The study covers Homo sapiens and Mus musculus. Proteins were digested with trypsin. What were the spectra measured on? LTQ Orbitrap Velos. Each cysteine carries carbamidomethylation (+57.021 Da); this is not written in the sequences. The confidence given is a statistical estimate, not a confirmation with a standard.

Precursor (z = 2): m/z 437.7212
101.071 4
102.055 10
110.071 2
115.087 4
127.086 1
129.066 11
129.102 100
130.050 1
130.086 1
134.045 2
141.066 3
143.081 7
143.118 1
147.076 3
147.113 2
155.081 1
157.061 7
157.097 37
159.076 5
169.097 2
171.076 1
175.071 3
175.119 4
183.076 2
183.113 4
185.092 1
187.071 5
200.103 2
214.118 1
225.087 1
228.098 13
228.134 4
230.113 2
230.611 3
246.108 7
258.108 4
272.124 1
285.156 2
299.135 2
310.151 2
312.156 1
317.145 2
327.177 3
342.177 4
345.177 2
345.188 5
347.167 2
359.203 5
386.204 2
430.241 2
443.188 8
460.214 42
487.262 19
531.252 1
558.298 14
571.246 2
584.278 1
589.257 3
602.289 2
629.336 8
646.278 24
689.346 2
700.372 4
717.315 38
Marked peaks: 147.076 a(2) | 157.061 b(2)-H2O | 175.071 b(2) | 175.119 y(1) | 200.103 int(AAG) | 214.118 int(AAA) | 228.098 b(3)-H2O | 230.113 int(SAA) | 246.108 b(3) | 299.135 b(4)-H2O | 317.145 b(4) | 342.177 y(3)-NH3 | 359.203 y(3) | 430.241 y(4) | 487.262 y(5) | 558.298 y(6) | 629.336 y(7) | 700.372 y(8)
ID: SSAAAGAPSR 99%
Formula: C34H59N13O14; From protein: Latent-transforming growth factor beta-binding protein 1 (LTBP1, Q14766); Species: Homo sapiens; Measured neutral mass: 873.428 Da; Order not fixed by the main ion series: P8-S9